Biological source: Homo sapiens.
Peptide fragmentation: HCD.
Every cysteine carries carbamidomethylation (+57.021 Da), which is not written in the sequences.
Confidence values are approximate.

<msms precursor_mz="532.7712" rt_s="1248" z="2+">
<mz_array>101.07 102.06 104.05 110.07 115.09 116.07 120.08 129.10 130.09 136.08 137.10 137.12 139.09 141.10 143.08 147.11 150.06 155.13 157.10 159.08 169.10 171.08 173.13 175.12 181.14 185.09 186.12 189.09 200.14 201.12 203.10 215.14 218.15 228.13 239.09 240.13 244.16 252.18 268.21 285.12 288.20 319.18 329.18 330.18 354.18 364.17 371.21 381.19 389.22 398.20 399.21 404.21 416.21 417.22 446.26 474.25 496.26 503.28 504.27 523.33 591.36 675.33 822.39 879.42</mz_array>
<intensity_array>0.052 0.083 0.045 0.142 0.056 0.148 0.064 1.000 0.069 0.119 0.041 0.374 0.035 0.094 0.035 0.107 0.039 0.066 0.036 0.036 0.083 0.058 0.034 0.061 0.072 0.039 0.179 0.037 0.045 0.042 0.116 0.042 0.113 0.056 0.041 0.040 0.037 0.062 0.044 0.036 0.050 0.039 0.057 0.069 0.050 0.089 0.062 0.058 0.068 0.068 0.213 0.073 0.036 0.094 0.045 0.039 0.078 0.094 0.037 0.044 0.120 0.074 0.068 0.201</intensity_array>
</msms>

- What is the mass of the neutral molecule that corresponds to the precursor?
  The value is 1063.528 Da, the product of (m/z − 1.00728) and 2.

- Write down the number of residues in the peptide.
  It has 11 residues.

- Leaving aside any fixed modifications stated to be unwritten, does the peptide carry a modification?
  No modification to report.

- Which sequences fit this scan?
  GKGFGDVGEAK (99%)

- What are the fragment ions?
  147.11: y1, 218.15: y2, 404.21: y4, 503.28: y5, 675.33: y7, 822.39: y8, 879.42: y9, 186.12: b2, 129.10: y1-H2O, 130.09: y1-NH3, 200.14: y2-H2O, 201.12: y2-NH3, 329.18: y3-H2O, 169.10: b2-NH3, 102.06: immonium E, 120.08: immonium F

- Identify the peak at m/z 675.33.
  The ion y7 accounts for m/z 675.33: the last 7 residues (GDVGEAK), charge 1+.

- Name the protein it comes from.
  Ubiquitin-associated protein 2-like (UBAP2L, Q14157), residues 343 to 353.